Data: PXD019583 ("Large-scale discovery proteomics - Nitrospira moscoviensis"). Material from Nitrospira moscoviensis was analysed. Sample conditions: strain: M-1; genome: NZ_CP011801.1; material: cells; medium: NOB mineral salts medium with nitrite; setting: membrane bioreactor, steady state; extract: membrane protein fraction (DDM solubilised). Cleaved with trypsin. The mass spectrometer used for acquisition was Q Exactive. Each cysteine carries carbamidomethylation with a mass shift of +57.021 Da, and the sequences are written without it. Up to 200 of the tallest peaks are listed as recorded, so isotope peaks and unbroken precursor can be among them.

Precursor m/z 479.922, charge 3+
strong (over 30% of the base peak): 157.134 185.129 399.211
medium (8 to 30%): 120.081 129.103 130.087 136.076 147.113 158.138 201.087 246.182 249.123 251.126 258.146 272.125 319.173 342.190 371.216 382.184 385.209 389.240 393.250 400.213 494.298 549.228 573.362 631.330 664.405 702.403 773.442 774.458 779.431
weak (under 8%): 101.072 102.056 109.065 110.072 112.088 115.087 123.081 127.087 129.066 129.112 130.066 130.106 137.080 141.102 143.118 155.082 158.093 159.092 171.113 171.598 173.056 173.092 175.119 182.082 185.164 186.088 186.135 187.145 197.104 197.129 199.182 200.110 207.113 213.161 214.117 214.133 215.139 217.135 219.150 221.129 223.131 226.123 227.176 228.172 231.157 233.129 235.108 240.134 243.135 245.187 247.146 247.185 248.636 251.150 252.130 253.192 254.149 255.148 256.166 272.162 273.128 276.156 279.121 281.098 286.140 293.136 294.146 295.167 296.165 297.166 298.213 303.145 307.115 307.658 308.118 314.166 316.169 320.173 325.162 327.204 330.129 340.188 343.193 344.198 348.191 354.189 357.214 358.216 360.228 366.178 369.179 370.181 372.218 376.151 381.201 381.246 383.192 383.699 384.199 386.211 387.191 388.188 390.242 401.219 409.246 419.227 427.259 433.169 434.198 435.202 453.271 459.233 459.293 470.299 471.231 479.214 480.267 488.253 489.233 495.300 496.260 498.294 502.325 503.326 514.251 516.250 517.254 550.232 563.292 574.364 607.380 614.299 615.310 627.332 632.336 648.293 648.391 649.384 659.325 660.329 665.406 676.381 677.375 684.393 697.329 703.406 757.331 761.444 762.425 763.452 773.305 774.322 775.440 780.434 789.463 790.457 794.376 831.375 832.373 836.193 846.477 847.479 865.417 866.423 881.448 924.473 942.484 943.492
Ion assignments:
147.113 → y1 +K
246.182 → y2 +V
393.250 → y3 +F
197.129 → y3²⁺
494.298 → y4 +T
607.380 → y5 +L
664.405 → y6 +G
779.431 → y7 +D
342.190 → b3 +RGQ
171.598 → b3²⁺
399.211 → b4 +G
200.110 → b4²⁺
496.260 → b5 +P
248.636 → b5²⁺
659.325 → b6 +Y
831.375 → b8 +DG
129.103 → y1-H2O
130.087 → y1-NH3
228.172 → y2-H2O
197.104 → b2-NH3
325.162 → b3-NH3
381.201 → b4-H2O
382.184 → b4-NH3
757.331 → b7-NH3
514.251 → b10-H2O²⁺
129.112 → a1
186.135 → a2
371.216 → a4
631.330 → a6
254.149 → int GLT-H2O
272.162 → int GLT
286.140 → int DGL
348.191 → int TFV
376.151 → int PYD
387.191 → int DGLT
419.227 → int GLTF
433.169 → int GPYD
101.072 → Imm-Q
112.088 → Imm-R-NH3
120.081 → Imm-F
136.076 → Imm-Y
137.080 → Imm-Y M+1
247.185 → y2 M+1
343.193 → b3 M+1
372.218 → a4 M+1
383.192 → b4-NH3 M+1
400.213 → b4 M+1
401.219 → b4 M+2
495.300 → y4 M+1
632.336 → a6 M+1
660.329 → b6 M+1
665.406 → y6 M+1
780.434 → y7 M+1
832.373 → b8 M+1
Sequences that fit:
1) RGQGPYDGLTFVK: near certain, 99%
PTMs: none; Chemical formula: C65H100N18O19; Calculated mass: 1436.7412 Da; Backbone bonds with an ion: 10 of 12; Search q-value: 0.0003; Source protein: Vitamin B12-dependent ribonucleotide reductase (nrdJ, A0A0K2GCN6); Protein positions: 10-22; Organism: Nitrospira moscoviensis